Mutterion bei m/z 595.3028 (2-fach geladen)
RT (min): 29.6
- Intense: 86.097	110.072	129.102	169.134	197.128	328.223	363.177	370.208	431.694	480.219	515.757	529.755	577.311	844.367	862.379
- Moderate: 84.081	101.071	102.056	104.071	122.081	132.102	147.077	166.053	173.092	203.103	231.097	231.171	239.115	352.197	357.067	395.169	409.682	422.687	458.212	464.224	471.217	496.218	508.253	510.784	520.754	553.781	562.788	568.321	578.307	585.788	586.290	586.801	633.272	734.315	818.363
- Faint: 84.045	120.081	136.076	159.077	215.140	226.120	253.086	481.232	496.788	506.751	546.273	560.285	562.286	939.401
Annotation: 132.102: y(1) +L; 231.171: y(2) +V; 328.223: y(3) +P; 231.097: b(2) +TE; 496.218: b(4) +QH; 633.272: b(5) +H; 734.315: b(6) +T; 862.379: b(7) +Q; 431.694: b(7)(2+); 480.219: b(8)(2+) +P; 529.755: b(9)(2+) +V; 844.367: b(7)-H2O; 422.687: b(7)-H2O(2+); 471.217: b(8)-H2O(2+); 520.754: b(9)-H2O(2+); 203.103: a(2); 586.290: precursor-H2O(2+); 169.134: int(PV-CO); 197.128: int(PV); 226.120: int(QP); 239.115: int(HT); 395.169: int(EQH); 464.224: int(HTQP); 84.045: Imm-E-H2O; 86.097: Imm-L/I; 101.071: Imm-Q; 102.056: Imm-E; 110.072: Imm-H
Proposed peptides:
1. TEQHHTQPVL, 0.99
Mass error: +1.9 ppm
Precursor neutral mass: 1188.591 Da
Residues the ladder does not order: T1-E2, Q3-H4

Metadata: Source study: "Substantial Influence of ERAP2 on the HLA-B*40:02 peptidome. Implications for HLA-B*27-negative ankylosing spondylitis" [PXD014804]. Source species: Homo sapiens. The sample: strain: HMy2.C1R transfected with HLA-B*40:02; material: B lymphoblastoid cells; extract: HLA class I-bound peptides (W6/32 immunoaffinity, acid elution). A protease was not used on the sample before the peptides were measured. Data were collected with HCD fragmentation on Q Exactive.